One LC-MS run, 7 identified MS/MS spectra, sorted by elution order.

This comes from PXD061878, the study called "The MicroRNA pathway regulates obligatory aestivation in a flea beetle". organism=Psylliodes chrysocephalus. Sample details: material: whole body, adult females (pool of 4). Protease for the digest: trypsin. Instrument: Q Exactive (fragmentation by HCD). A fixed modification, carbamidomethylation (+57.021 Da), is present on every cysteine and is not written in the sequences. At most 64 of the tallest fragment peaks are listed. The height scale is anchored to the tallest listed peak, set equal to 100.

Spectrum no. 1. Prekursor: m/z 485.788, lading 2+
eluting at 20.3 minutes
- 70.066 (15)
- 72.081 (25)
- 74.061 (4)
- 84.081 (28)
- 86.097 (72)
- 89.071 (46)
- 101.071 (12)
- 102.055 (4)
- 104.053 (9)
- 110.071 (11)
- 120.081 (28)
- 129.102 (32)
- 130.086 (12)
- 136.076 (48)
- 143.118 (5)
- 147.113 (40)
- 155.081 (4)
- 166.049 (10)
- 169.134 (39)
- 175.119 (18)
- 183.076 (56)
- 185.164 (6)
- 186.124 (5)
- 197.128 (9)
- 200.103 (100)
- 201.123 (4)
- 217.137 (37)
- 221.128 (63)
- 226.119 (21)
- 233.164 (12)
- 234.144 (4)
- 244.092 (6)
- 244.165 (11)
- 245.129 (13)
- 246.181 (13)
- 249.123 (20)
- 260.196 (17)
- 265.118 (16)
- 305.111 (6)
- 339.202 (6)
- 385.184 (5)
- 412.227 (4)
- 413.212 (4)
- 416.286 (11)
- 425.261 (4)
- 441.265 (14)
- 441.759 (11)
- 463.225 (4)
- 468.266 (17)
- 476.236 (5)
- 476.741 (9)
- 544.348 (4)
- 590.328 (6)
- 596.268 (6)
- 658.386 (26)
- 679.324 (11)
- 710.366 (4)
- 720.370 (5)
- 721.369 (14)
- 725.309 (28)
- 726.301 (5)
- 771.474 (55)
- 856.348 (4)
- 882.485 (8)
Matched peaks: 147.113 = y1 +K; 246.181 = y2 +V; 416.286 = y4 +GL; 544.348 = y5 +Q; 658.386 = y6 +N; 771.474 = y7 +L; 200.103 = b2 +AQ; 129.102 = y1-18; 130.086 = y1-17; 441.759 = y8-17^2+; 183.076 = b2-17; 413.212 = int(LNQG); 72.081 = V immonium; 84.081 = K-17 immonium; 86.097 = L/I immonium; 101.071 = Q immonium
Shortlist:
* AQLNQGLVK, probability 99%

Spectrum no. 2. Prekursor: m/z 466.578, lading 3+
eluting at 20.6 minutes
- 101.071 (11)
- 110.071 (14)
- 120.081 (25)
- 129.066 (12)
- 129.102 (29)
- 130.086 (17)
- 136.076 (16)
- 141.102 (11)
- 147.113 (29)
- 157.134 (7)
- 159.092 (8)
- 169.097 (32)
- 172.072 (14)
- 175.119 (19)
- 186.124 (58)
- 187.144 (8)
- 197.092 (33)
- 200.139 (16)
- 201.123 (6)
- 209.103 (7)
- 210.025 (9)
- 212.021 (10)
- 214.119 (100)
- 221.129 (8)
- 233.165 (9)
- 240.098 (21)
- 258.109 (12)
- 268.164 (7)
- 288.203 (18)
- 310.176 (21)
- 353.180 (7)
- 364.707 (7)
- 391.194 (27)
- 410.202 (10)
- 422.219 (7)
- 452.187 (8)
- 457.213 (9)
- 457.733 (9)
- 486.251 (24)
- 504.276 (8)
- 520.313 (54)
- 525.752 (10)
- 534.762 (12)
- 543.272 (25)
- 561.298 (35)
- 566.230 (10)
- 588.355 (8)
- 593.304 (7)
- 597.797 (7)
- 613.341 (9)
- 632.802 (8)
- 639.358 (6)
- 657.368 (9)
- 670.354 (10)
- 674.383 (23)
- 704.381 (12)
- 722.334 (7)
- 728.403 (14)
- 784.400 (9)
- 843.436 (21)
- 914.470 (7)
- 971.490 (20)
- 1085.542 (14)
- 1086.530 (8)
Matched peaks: 147.113 = y1 +K; 310.176 = y2 +Y; 520.313 = y4 +PL; 657.368 = y5 +H; 728.403 = y6 +A; 364.707 = y6^2+; 843.436 = y7 +D; 422.219 = y7^2+; 914.470 = y8 +A; 457.733 = y8^2+; 971.490 = y9 +G; 486.251 = y9^2+; 1085.542 = y10 +N; 543.272 = y10^2+; 214.119 = b2 +VN; 129.102 = y1-18; 130.086 = y1-17; 534.762 = y10-17^2+; 197.092 = b2-17; 410.202 = b4-17; 186.124 = a2; 101.071 = int(GA-28); 129.066 = int(GA); 172.072 = int(NG); 209.103 = int(AH); 258.109 = int(ADA); 110.071 = H immonium; 136.076 = Y immonium
Shortlist:
* VNVNGADAHPLYK, probability 99%

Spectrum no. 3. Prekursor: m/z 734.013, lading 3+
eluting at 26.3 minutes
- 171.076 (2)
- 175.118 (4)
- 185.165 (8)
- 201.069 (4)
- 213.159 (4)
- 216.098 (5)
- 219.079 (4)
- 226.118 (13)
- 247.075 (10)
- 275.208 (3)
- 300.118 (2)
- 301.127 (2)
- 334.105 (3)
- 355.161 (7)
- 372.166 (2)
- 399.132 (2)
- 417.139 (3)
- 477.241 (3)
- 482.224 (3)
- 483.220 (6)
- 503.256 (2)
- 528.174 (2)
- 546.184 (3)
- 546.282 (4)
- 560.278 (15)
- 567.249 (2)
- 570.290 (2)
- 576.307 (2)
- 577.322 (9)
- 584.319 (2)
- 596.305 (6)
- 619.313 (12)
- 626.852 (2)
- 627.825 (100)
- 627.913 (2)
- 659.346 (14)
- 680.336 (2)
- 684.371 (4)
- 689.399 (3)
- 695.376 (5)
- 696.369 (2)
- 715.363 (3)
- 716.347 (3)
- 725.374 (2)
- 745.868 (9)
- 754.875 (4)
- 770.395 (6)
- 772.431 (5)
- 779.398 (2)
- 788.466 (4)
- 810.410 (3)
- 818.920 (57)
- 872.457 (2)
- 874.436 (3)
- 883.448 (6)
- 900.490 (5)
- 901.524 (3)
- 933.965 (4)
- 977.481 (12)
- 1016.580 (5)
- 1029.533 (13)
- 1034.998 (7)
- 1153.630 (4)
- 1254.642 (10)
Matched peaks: 275.208 = y2 +KK; 770.395 = y12^2+; 818.920 = y13^2+ +P; 883.448 = y14^2+ +E; 933.965 = y15^2+ +T; 977.481 = y16^2+ +S; 1034.998 = y17^2+ +D; 247.075 = b2 +MD; 334.105 = b3 +S; 810.410 = y13-17^2+; 874.436 = y14-18^2+; 417.139 = b4-18; 546.184 = b5-18; 219.079 = a2
Shortlist:
* MDSTEPPYSENRFEEIKK, probability 90%
Likely also present: SQVHDIVLVGGSTR/2 at m/z 734.40, with 175.118 = y1; 216.098 = b2; 477.241 = y5; 567.249 = b5; 576.307 = y6; 680.336 = b6; 689.399 = y7; 788.466 = y8; 1016.580 = y10; 1153.630 = y11

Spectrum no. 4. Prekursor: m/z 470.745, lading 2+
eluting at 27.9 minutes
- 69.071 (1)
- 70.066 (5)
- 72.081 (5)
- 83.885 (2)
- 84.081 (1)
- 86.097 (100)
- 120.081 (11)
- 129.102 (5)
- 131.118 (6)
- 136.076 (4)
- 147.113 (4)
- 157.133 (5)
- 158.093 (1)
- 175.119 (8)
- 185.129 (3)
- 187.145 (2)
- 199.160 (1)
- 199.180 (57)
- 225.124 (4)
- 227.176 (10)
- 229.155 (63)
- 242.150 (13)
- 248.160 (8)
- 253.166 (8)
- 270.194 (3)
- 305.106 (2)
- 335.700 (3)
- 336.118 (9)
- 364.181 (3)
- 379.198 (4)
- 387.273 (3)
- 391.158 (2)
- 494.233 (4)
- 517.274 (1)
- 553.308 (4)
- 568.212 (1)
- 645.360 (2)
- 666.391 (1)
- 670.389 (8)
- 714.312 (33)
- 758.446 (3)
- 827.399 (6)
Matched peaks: 147.113 = y1 +K; 248.160 = y2 +T; 379.198 = y3 +M; 494.233 = y4 +D; 714.312 = y6 +GY; 827.399 = y7 +I; 227.176 = b2 +II; 129.102 = y1-18; 199.180 = a2; 336.118 = int(GYD); 84.081 = K-17 immonium; 86.097 = L/I immonium; 136.076 = Y immonium
Shortlist:
* IIGYDMTK, probability 99%

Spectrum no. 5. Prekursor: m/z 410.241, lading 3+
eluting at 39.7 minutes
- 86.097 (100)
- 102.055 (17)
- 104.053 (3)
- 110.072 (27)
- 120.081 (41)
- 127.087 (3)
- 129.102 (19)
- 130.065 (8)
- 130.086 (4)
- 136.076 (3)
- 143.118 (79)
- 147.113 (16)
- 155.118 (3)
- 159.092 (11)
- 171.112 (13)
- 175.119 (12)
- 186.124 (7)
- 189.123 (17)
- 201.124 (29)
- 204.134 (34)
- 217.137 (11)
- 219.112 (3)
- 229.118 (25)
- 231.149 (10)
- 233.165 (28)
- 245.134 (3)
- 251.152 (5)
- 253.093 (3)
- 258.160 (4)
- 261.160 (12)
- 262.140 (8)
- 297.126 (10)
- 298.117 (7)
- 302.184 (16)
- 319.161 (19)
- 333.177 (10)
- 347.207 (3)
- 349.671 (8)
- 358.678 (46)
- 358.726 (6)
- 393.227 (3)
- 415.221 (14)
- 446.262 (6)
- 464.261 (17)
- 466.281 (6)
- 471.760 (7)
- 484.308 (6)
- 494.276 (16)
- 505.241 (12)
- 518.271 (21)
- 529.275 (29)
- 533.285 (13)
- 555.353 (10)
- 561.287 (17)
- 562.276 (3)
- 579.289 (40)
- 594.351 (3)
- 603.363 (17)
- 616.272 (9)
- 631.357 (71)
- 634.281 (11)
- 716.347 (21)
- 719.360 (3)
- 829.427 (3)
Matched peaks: 147.113 = y1 +K; 262.140 = y2 +D; 333.177 = y3 +A; 446.262 = y4 +L; 561.287 = y5 +D; 494.276 = y9^2+; 484.308 = b4; 555.353 = b5 +A; 129.102 = y1-18; 130.086 = y1-17; 86.097 = L/I immonium; 102.055 = E immonium
Shortlist:
* KLEIAIDLADK, probability 90%
Likely also present: KFAFVEWDGK/3 at m/z 409.55, with 204.134 = y2; 319.161 = y3; 347.207 = b3; 505.241 = y4; 634.281 = y5

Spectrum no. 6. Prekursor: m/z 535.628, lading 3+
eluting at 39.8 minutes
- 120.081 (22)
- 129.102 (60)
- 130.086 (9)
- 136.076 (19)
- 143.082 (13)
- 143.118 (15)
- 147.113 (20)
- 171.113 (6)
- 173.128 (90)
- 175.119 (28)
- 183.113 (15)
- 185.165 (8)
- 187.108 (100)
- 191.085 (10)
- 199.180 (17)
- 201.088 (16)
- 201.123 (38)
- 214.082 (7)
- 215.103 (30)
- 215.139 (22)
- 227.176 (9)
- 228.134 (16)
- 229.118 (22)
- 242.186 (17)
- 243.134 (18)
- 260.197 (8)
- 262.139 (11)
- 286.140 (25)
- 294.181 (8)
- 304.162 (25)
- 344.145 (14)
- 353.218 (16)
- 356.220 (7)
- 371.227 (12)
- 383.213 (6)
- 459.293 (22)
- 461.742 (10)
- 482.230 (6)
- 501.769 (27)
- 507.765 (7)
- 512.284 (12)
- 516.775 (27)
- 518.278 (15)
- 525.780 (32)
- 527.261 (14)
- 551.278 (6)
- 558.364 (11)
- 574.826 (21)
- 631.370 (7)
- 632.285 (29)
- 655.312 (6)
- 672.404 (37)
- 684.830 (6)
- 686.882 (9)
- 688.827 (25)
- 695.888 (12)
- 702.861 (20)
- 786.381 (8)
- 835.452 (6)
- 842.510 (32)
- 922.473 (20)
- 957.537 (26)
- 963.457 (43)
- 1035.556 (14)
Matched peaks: 147.113 = y1 +K; 262.139 = y2 +D; 512.284 = y4 +HI; 922.473 = y8; 461.742 = y8^2+; 1035.556 = y9 +L; 518.278 = y9^2+; 574.826 = y10^2+ +I; 631.370 = y11^2+ +I; 695.888 = y12^2+ +E; 215.103 = b2 +DV; 344.145 = b3 +E; 129.102 = y1-18; 130.086 = y1-17; 686.882 = y12-18^2+; 187.108 = a2; 356.220 = int(EII)
Shortlist:
* DVEIILSSHVHIDK, probability 99%
Likely also present: LDGLNVAQLK/2 at m/z 535.81, with 229.118 = b2; 260.197 = y2; 286.140 = b3; 459.293 = y4; 558.364 = y5; 672.404 = y6; 842.510 = y8; 957.537 = y9

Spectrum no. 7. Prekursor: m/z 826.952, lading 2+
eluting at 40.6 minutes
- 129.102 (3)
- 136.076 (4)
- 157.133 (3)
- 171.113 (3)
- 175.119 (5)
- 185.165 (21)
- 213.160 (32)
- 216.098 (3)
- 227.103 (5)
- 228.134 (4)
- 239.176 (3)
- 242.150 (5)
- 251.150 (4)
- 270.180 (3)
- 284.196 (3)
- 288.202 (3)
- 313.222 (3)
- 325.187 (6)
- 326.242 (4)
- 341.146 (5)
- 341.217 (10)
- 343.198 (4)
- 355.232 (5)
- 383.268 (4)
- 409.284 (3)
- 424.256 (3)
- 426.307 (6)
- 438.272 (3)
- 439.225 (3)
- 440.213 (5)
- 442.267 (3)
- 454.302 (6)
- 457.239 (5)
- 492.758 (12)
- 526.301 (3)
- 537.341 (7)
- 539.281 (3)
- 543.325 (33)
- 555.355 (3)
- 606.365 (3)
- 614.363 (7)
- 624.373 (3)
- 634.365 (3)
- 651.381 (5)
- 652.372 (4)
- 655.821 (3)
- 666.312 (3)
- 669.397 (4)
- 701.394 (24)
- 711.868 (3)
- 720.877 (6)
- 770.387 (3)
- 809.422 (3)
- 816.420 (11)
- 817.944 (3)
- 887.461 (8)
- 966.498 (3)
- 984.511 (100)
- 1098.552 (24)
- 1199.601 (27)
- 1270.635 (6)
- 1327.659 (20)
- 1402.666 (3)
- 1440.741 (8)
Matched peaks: 175.119 = y1 +R; 288.202 = y2 +I; 543.325 = y5 +PGT; 614.363 = y6 +A; 701.394 = y7 +S; 816.420 = y8 +D; 887.461 = y9 +A; 984.511 = y10 +P; 492.758 = y10^2+; 1098.552 = y11 +N; 1199.601 = y12 +T; 1270.635 = y13 +A; 1327.659 = y14 +G; 1440.741 = y15 +L; 720.877 = y15^2+; 213.160 = b2 +VL; 326.242 = b3 +L; 383.268 = b4 +G; 454.302 = b5 +A; 555.355 = b6 +T; 669.397 = b7 +N; 526.301 = y5-17; 966.498 = y10-18; 655.821 = y14-17^2+; 711.868 = y15-18^2+; 537.341 = b6-18; 651.381 = b7-18; 652.372 = b7-17; 185.165 = a2; 426.307 = a5; 817.944 = parent-18^2+; 171.113 = int(LG); 216.098 = int(TN); 242.150 = int(LGA); 284.196 = int(LLG); 343.198 = int(LGAT); 355.232 = int(LLGA)
Shortlist:
* VLLGATNPADSAPGTIR, probability 99%